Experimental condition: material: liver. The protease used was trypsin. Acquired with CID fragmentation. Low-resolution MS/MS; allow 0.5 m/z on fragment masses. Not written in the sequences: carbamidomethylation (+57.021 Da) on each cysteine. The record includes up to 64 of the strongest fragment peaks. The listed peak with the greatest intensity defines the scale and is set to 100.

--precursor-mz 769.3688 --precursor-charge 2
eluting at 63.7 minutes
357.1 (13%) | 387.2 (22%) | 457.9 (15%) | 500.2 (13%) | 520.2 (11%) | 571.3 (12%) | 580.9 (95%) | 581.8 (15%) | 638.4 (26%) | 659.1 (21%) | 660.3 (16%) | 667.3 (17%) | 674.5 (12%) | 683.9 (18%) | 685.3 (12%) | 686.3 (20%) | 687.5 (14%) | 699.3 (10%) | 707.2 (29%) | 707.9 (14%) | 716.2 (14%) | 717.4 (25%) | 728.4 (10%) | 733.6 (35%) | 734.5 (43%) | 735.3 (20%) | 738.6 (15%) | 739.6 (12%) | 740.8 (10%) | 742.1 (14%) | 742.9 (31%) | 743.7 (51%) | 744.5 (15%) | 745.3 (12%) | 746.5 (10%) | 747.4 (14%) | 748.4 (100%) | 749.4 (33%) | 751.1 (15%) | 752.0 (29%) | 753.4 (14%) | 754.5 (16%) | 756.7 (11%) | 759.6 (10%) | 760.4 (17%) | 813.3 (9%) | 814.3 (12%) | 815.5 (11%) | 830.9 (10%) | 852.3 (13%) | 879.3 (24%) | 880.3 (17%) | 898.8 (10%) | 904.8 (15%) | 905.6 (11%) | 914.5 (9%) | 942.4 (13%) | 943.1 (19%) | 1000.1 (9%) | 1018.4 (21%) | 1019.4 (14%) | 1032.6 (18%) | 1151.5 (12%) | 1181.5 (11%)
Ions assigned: -
Putative peptide: no reliable match
Measured neutral mass: 1536.723 Da